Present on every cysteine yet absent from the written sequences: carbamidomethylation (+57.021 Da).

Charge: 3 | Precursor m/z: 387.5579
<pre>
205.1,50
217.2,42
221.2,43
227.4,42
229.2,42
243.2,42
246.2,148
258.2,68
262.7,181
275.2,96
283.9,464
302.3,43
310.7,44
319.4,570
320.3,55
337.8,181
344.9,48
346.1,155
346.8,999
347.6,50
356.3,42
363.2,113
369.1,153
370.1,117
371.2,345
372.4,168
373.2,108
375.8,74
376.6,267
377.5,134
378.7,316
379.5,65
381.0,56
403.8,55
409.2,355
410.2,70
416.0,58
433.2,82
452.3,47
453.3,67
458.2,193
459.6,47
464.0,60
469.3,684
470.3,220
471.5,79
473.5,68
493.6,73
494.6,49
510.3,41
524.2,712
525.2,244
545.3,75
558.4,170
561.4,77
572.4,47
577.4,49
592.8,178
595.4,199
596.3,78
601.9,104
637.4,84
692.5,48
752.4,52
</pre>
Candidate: NKLLPADYAR (0.99)
Modifications: none
Mass error: +14.5 ppm
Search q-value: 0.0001
Neutral mass: 1159.652 Da
Residues whose order the peaks leave open: N1-K2, A9-R10
Peak assignments:
| m/z | ion |
|---|---|
| 246.2 | y2+ |
| 409.2 | y3+ |
| 524.2 | y4+ |
| 262.7 | y4++ |
| 595.4 | y5+ |
| 692.5 | y6+ |
| 346.8 | y6++ |
| 243.2 | b2+ |
| 356.3 | b3+ |
| 469.3 | b4+ |
| 283.9 | b5++ |
| 637.4 | b6+ |
| 319.4 | b6++ |
| 752.4 | b7+ |
| 376.6 | b7++ |
| 458.2 | b8++ |
| 337.8 | y6-H2O++ |
| 452.3 | b4-NH3+ |
| 275.2 | b5-NH3++ or b5-H2O++ |
| 410.2 | y3+ M+1 |
| 470.3 | b4+ M+1 |
| 525.2 | y4+ M+1 |
| 596.3 | y5+ M+1 |

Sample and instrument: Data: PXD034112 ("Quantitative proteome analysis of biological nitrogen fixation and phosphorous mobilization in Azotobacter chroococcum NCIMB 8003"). Recorded for this sample: organism: Azotobacter chroococcum; strain: NCIMB 8003; material: cells. Protease: trypsin. Fragment spectra were generated by CID and measured on Orbitrap Fusion. Low-resolution MS/MS; allow 0.5 m/z on fragment masses.